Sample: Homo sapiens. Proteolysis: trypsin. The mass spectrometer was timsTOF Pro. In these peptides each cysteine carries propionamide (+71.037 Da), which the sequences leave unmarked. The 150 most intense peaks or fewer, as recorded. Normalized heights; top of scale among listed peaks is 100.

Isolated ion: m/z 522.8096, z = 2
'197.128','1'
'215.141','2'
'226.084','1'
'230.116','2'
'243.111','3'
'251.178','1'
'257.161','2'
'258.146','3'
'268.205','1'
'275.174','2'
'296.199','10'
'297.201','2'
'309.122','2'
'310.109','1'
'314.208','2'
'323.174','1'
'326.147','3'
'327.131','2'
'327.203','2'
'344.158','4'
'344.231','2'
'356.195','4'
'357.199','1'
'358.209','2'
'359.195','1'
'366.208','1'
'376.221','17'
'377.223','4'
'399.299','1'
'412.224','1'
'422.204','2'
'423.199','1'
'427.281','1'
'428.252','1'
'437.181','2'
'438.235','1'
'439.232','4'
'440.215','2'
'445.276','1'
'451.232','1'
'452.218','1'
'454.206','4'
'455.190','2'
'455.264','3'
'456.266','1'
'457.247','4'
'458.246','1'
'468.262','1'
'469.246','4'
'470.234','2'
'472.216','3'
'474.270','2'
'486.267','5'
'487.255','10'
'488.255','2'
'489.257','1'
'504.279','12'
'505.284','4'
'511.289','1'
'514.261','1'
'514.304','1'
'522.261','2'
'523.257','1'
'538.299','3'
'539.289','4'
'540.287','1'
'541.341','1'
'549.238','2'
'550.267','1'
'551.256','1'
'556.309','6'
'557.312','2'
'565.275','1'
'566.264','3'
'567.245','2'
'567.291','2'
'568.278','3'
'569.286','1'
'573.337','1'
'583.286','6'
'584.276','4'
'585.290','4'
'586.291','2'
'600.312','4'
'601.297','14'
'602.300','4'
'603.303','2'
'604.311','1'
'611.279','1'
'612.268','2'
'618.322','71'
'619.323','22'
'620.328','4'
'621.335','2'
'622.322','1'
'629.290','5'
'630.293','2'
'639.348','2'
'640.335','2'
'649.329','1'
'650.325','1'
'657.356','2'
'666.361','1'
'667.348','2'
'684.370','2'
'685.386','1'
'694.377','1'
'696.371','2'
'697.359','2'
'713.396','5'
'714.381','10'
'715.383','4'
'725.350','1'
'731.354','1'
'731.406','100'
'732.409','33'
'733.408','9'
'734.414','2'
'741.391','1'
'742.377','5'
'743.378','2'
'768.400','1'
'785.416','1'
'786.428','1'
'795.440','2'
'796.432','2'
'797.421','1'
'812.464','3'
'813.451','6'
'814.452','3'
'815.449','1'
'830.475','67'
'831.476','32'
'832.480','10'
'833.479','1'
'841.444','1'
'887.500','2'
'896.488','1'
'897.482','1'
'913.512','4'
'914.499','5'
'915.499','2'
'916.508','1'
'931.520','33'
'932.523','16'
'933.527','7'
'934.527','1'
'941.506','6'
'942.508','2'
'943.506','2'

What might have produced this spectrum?
1. LTVINQTQK 99%

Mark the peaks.
y2: 275.174
y3: 376.221
y4: 504.279
y5: 618.322
y6: 731.406
y6^2: 366.208
y7: 830.475
y8: 931.520
b2: 215.141
b3: 314.208
b5: 541.341
y2-H2O: 257.161
y2-NH3: 258.146
y3-H2O: 358.209
y3-NH3: 359.195
y4-H2O: 486.267
y4-NH3: 487.255
y5-H2O: 600.312
y5-NH3: 601.297
y6-H2O: 713.396
y6-NH3: 714.381
y7-H2O: 812.464
y7-NH3: 813.451
y8-H2O: 913.512
y8-NH3: 914.499
b2-H2O: 197.128
b3-H2O: 296.199
QT internal: 230.116
NQ internal: 243.111
NQT-H2O internal: 326.147
VIN internal: 327.203
NQT internal: 344.158
INQ internal: 356.195
TVIN internal: 428.252
VINQ internal: 455.264
NQTQ internal: 472.216
b3-H2O 13C: 297.201
INQ internal 13C: 357.199
y3 13C: 377.223
VINQ internal 13C: 456.266
y4-NH3 13C: 488.255
y4-NH3 13C2: 489.257
y4 13C: 505.284
y5-NH3 13C: 602.300
y5-NH3 13C2: 603.303
y5-NH3 13C3: 604.311
y5 13C: 619.323
y5 13C2: 620.328
y5 13C3: 621.335
y6-NH3 13C: 715.383
y6 13C: 732.409
y6 13C2: 733.408
y6 13C3: 734.414
y7-NH3 13C: 814.452
y7-NH3 13C2: 815.449
y7 13C: 831.476
y7 13C2: 832.480
y7 13C3: 833.479
y8-NH3 13C: 915.499
y8-NH3 13C2: 916.508
y8 13C: 932.523
y8 13C2: 933.527
y8 13C3: 934.527

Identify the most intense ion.
Peak m/z 731.406 -> y6: the last 6 residues (INQTQK), charge 1+.

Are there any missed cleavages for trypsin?
There are none.

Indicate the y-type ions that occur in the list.
y2, y3, y4, y5, y6, y7 and y8.

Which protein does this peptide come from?
Large ribosomal subunit protein uL29 (RPL35, P42766), residues 58 to 66.